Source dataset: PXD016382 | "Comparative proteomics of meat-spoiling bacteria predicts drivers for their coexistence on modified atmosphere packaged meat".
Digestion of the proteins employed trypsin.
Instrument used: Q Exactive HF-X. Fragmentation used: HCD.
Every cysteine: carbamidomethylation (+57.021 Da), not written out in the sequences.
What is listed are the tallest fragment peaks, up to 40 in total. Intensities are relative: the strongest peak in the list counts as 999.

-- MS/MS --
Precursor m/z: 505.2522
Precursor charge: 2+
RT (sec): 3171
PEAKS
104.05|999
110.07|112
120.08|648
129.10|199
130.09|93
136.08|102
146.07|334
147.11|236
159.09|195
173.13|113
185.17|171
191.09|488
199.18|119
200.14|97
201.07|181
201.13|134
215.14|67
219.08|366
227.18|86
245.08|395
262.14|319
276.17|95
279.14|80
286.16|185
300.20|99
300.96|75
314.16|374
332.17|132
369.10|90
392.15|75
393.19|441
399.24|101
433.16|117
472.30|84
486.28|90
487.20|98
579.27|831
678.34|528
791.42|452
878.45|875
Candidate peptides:
#1 MSLVWMDK 99%
Modified residues: none | Molecular formula: C45H72N10O12S2 | Theoretical neutral mass: 1008.4773 Da | Precursor error: +12.5 ppm | Bonds covered: 7 of 7 | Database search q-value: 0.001 | From protein: Glutathione biosynthesis bifunctional protein GshAB (gshAB, A0AAW9KDN7) | Neutral mass: 1008.490 Da | Cleavage: one end was not made by the enzyme | Residues the ladder does not order: none
Fragment assignments:
m/z 104.05: M immonium
m/z 878.45: y7
m/z 579.27: y4
m/z 678.34: y5
m/z 191.09: a2
m/z 791.42: y6
m/z 393.19: y3
m/z 314.16: b3-H2O
m/z 219.08: b2
m/z 262.14: y2
m/z 147.11: y1
m/z 129.10: y1-H2O
m/z 159.09: W immonium
m/z 286.16: internal-VW
m/z 201.07: b2-H2O
m/z 201.13: internal-SL
m/z 332.17: b3
m/z 433.16: internal-WMD
m/z 173.13: internal-SL-CO
m/z 399.24: internal-LVW
m/z 300.20: internal-SLV
m/z 130.09: y1-NH3